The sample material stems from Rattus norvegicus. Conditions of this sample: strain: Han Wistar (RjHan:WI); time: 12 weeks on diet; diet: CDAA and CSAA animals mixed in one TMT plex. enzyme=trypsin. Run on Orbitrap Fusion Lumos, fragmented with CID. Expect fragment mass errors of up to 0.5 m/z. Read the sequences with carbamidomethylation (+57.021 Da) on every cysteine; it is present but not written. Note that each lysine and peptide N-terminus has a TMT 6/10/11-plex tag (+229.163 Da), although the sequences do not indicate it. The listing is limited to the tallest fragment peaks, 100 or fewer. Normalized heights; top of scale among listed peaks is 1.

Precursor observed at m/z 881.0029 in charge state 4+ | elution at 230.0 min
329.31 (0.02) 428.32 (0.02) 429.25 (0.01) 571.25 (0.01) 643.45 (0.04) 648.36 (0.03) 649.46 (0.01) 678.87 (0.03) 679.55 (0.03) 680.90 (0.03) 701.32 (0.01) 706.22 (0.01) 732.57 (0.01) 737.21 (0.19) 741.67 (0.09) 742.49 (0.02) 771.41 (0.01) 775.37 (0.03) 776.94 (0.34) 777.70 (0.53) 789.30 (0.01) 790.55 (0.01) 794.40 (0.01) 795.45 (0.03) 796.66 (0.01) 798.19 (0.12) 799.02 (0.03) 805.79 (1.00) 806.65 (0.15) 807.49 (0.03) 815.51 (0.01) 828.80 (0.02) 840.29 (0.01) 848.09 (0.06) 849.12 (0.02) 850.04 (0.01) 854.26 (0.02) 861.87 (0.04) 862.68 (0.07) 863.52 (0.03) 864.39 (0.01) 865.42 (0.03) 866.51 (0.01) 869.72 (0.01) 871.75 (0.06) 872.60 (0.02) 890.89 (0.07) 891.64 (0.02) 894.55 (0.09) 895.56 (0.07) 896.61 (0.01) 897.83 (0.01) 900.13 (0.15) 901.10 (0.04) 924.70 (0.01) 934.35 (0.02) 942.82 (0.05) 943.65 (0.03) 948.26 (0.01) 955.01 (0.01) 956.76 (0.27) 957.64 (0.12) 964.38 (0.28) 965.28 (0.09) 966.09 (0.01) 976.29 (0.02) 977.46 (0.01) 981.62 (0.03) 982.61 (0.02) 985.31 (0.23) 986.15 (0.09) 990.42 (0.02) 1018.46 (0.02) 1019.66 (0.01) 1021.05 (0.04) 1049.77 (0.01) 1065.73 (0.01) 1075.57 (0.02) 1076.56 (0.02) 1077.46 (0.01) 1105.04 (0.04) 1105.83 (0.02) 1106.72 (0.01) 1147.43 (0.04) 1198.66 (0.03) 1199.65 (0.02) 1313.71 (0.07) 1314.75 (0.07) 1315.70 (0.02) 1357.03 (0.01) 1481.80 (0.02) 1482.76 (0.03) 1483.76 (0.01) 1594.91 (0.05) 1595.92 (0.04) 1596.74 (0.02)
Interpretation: VVGYFVSGCDPAIM(ox)GIGPVPAITGALKK - 99%
Theoretical neutral mass: 3519.9806 Da
Error: +0.5 ppm
Explained intensity: 58%
Cleavages seen: 14 of 27
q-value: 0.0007
Protein: 3-ketoacyl-CoA thiolase, mitochondrial (Acaa2, P13437)
Protein's organism: Rattus norvegicus
Stretches of unproven order: V1-V2, G3-Y4, G8-C9, P11-A12, P18-I22, T23-K28
Annotated peaks: y12 2+ 805.79, y11 2+ 776.94, y15 2+ 964.38, b16 2+ or y5-H2O 956.76, b17 2+ 985.31, y18 3+ 737.21, b15 2+ 900.13, b13 2+ 798.19, b6 894.55, b12 2+ 741.67, b10 1313.71, b10 13C 1314.75, b14 2+ 871.75, b13 1594.91, b13 13C 1595.92, y18 2+ 1105.04, b4 648.36, y19 3+ 775.37, b12 13C 1482.76, b9 1198.66, b7 981.62, b5 795.45, b12 1481.80, b2 428.32, b9 13C 1199.65, y6 1075.57, y6 13C 1076.56, b4 13C 649.46